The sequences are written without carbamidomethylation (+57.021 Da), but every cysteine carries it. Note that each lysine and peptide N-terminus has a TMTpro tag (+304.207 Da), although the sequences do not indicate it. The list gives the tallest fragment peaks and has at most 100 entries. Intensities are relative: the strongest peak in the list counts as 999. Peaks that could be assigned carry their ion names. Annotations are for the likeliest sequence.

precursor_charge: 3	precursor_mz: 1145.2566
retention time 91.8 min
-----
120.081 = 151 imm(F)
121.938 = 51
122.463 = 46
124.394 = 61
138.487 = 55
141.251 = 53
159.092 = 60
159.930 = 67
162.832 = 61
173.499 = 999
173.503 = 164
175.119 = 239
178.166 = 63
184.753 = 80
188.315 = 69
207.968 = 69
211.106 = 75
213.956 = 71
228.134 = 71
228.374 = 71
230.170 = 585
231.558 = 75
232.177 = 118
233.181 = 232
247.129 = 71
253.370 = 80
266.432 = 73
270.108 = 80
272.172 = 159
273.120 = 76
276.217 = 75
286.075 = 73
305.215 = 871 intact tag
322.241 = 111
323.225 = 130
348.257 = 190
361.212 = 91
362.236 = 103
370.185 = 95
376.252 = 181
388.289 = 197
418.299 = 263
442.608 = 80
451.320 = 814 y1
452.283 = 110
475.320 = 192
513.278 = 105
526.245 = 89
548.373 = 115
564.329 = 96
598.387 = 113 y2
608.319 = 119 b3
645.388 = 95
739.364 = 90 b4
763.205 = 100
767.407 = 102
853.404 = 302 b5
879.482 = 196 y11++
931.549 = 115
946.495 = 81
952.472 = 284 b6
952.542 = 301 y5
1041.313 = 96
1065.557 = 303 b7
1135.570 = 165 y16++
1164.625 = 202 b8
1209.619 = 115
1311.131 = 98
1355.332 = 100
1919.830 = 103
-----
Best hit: SSEMNVLVPQGDDYREFPIPEQFK
Confidence: 0.90
Lower-ranked matches: none
Modified residues: only the fixed ones
Monoisotopic mass: 3432.7521 Da
Bonds covered: 10 of 23
Protein: Adenylyl cyclase-associated protein 2 (Cap2, P52481)
Protein positions: 437-460
Protein's organism: Rattus norvegicus
Observed mass: 3432.748 Da
Residues whose order the peaks leave open: S1-E3, P9-D13, Y14-I19, P20-Q22

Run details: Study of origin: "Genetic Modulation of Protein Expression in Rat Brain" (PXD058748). The analysed material came from Rattus norvegicus. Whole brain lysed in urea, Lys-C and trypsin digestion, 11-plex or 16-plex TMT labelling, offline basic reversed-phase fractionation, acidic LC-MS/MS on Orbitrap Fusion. Sample conditions: material: whole brain. For digestion, trypsin was used. Instrument: Orbitrap Fusion (fragmentation by HCD).